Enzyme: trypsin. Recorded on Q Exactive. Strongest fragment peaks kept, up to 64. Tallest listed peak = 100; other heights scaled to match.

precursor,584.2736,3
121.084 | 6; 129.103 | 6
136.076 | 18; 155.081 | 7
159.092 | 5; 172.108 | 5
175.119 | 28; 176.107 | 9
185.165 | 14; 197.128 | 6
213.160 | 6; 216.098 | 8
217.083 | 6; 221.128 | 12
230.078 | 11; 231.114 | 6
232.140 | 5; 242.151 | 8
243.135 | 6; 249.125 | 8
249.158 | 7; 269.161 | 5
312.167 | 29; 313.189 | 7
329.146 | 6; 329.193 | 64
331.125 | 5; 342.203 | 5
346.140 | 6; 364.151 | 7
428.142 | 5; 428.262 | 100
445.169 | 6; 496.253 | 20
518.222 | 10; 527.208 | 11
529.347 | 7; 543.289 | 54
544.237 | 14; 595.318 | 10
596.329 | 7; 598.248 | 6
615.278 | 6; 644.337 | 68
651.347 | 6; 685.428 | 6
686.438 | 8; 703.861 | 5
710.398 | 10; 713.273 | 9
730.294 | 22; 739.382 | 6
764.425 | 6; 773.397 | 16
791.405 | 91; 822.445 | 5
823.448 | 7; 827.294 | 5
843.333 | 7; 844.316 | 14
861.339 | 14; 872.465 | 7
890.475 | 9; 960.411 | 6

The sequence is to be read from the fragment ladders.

Precursor neutral mass is 1749.799 Da (m/z 584.2736, charge state 3+).

y ladder, read from the C-terminal end, beginning with water plus a proton (19.018):
y1 175.119: +156.101 = R
y2 232.140: +57.021 = G
y3 329.193: +97.053 = P
y4 428.262: +99.069 = V
y5 543.289: +115.027 = D
y6 644.337: +101.048 = T
y7 791.405: +147.068 = F
y8 890.475: +99.070 = V
What remains between the final y ion and the whole peptide (MH+)? 860.33 = a stretch of undetermined residues

b series read N-terminus first; origin at a proton (1.007):
b2 216.098: +215.091 = a mass that would fit N + T, or Q + S
b3 331.125: +115.027 = D
b4 445.169: +114.044 = N
b5 544.237: +99.068 = V
b6 615.278: +71.041 = A
b7 730.294: +115.016 = D
b8 861.339: +131.045 = M
b9 960.411: +99.072 = V

Combined: [gap 215.091]DNVADMVFTDVPGR. These steps give only the mass of each gap.

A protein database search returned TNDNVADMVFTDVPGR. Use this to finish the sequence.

- TN: calculated 215.091, observed 215.091
Its calculated mass is 1749.799 Da, and the precursor gives 1749.799.

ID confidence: 99%
Matched peaks:
* 155.081 = internal PG
* 175.119 = y1
* 197.128 = internal VP
* 216.098 = b2
* 217.083 = internal TD
* 221.128 = internal FT-CO
* 230.078 = internal ND
* 231.114 = internal MV
* 232.140 = y2
* 249.125 = internal FT
* 312.167 = y3-NH3
* 329.146 = internal DNV
* 329.193 = y3
* 331.125 = b3
* 346.140 = internal FTD-H2O
* 364.151 = internal FTD
* 428.142 = b4-NH3
* 428.262 = y4
* 445.169 = b4
* 527.208 = b5-NH3
* 543.289 = y5
* 544.237 = b5
* 598.248 = b6-NH3
* 615.278 = b6
* 644.337 = y6
* 713.273 = b7-NH3
* 730.294 = b7
* 773.397 = y7-H2O
* 791.405 = y7
* 843.333 = b8-H2O
* 844.316 = b8-NH3
* 861.339 = b8
* 872.465 = y8-H2O
* 890.475 = y8
* 960.411 = b9